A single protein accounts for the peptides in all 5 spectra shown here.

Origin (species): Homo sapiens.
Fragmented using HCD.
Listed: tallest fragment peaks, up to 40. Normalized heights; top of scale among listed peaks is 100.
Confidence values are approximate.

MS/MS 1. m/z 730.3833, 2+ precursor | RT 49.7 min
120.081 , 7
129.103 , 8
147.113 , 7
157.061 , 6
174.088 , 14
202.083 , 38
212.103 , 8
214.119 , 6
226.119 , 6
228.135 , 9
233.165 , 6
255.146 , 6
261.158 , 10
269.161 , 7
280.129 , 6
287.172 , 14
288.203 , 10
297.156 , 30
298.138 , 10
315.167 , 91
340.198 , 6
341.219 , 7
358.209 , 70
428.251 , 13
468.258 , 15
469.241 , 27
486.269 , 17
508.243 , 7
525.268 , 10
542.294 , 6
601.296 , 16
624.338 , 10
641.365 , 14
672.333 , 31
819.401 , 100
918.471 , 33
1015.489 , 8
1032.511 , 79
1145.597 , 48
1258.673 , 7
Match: NSLLNVFADQPNK
Match confidence: 99%
Fragment matches: {"120.081": "Imm-F", "129.103": "y1-H2O", "147.113": "y1", "174.088": "a2", "202.083": "b2", "212.103": "internal PN", "214.119": "internal NV", "226.119": "internal QP", "228.135": "internal LN", "261.158": "y2", "287.172": "a3", "297.156": "b3-H2O", "298.138": "b3-NH3", "315.167": "b3", "340.198": "y3-H2O", "341.219": "internal LLN", "358.209": "y3", "428.251": "b4", "468.258": "y4-H2O", "469.241": "y4-NH3", "486.269": "y4", "508.243": "y9-NH3^2+", "525.268": "b5-NH3", "542.294": "b5", "601.296": "y5", "624.338": "b6-NH3", "641.365": "b6", "672.333": "y6", "819.401": "y7", "918.471": "y8", "1015.489": "y9-NH3", "1032.511": "y9", "1145.597": "y10", "1258.673": "y11"}

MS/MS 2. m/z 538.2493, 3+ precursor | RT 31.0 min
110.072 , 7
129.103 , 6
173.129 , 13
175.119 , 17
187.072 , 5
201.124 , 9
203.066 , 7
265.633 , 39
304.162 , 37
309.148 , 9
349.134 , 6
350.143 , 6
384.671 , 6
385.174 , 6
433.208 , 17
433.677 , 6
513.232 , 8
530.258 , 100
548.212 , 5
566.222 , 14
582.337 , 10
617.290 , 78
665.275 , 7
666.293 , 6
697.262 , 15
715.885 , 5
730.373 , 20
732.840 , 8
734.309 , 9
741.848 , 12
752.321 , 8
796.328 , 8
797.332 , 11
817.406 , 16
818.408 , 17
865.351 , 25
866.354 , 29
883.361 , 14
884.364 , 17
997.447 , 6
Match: MPDHTDVSLSPEER
Match confidence: 99%
Fragment matches: {"110.072": "Imm-H", "173.129": "internal SL-CO", "175.119": "y1", "201.124": "internal SL", "265.633": "y4^2+", "304.162": "y2", "309.148": "y5^2+", "349.134": "b6^2+", "350.143": "internal PDH", "433.208": "y3", "513.232": "y4-NH3", "530.258": "y4", "566.222": "internal PDHTD", "617.290": "y5", "697.262": "b6", "730.373": "y6", "732.840": "y13-NH3^2+", "796.328": "b7", "817.406": "y7", "818.408": "y7 isotope", "865.351": "b8-H2O", "883.361": "b8"}

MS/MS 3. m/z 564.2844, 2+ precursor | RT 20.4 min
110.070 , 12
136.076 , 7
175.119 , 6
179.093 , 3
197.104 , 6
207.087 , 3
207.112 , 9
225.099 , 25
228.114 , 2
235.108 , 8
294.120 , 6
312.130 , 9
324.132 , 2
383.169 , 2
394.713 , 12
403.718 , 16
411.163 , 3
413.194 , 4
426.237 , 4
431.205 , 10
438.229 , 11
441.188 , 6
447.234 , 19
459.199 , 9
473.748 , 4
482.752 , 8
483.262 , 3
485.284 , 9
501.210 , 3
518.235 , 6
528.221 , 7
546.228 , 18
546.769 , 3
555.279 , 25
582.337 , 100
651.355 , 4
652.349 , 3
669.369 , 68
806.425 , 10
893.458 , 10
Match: YASHSPPVNR
Match confidence: 99%
Fragment matches: {"110.070": "Imm-H", "136.076": "Imm-Y", "175.119": "y1", "197.104": "internal SH-CO", "207.087": "internal SH-H2O", "207.112": "a2", "225.099": "internal SH", "235.108": "b2", "294.120": "internal SHS-H2O", "312.130": "internal SHS", "383.169": "internal ASHS", "394.713": "y7-H2O^2+", "403.718": "y7^2+", "431.205": "a4", "438.229": "y8-H2O^2+", "441.188": "b4-H2O", "447.234": "y8^2+", "459.199": "b4", "473.748": "y9-H2O^2+", "482.752": "y9^2+", "485.284": "y4", "518.235": "a5", "528.221": "b5-H2O", "546.228": "b5", "555.279": "precursor-H2O^2+", "582.337": "y5", "651.355": "y6-H2O", "652.349": "y6-NH3", "669.369": "y6", "806.425": "y7", "893.458": "y8"}

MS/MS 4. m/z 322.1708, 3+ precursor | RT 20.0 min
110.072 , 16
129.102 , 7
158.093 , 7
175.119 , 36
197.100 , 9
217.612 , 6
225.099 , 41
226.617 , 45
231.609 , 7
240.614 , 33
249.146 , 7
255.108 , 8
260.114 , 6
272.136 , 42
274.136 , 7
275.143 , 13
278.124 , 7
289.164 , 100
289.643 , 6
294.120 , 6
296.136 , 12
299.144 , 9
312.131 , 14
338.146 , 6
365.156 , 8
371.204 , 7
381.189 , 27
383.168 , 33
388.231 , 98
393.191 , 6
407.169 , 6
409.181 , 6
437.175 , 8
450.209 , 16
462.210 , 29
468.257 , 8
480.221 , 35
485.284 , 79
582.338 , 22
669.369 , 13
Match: ASHSPPVNR
Match confidence: 99%
Fragment matches: {"110.072": "Imm-H", "158.093": "y1-NH3", "175.119": "y1", "225.099": "internal SH", "231.609": "b5-H2O^2+", "240.614": "b5^2+", "272.136": "y2-NH3", "278.124": "b3-H2O", "289.164": "y2", "294.120": "internal SHS-H2O", "296.136": "b3", "312.131": "internal SHS", "365.156": "b4-H2O", "371.204": "y3-NH3", "383.168": "b4", "388.231": "y3", "409.181": "internal SHSP", "462.210": "b5-H2O", "468.257": "y4-NH3", "480.221": "b5", "485.284": "y4", "582.338": "y5", "669.369": "y6"}

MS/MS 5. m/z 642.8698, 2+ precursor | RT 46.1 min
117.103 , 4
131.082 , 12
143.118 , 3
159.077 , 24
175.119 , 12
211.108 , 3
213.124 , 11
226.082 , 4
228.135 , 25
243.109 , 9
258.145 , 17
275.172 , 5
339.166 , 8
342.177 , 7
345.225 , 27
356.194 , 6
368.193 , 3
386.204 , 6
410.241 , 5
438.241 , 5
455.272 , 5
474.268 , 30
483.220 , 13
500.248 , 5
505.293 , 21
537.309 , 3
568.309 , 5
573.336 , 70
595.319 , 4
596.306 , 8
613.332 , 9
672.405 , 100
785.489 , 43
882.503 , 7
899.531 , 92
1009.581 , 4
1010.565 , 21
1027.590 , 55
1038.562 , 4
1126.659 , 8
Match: SAVQNLVVEGLR
Match confidence: 99%
Fragment matches: {"131.082": "a2", "159.077": "b2", "175.119": "y1", "228.135": "internal VQ", "243.109": "internal QN", "258.145": "b3", "342.177": "internal VQN", "345.225": "y3", "356.194": "internal QNL", "368.193": "b4-H2O", "386.204": "b4", "474.268": "y4", "483.220": "b5-NH3", "500.248": "b5", "505.293": "y9-H2O^2+", "573.336": "y5", "595.319": "b6-H2O", "596.306": "b6-NH3", "613.332": "b6", "672.405": "y6", "785.489": "y7", "882.503": "y8-NH3", "899.531": "y8", "1009.581": "y9-H2O", "1010.565": "y9-NH3", "1027.590": "y9", "1126.659": "y10"}

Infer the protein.
AMSH-like protease (STAMBPL1, Q96FJ0).

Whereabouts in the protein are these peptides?
MPDHTDVSLSPEER (16-29), NSLLNVFADQPNK (220-232), YASHSPPVNR (238-247), ASHSPPVNR (239-247), SAVQNLVVEGLR (256-267).

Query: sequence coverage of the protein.
The peptides include 49 of the 436 residues of the protein (11%).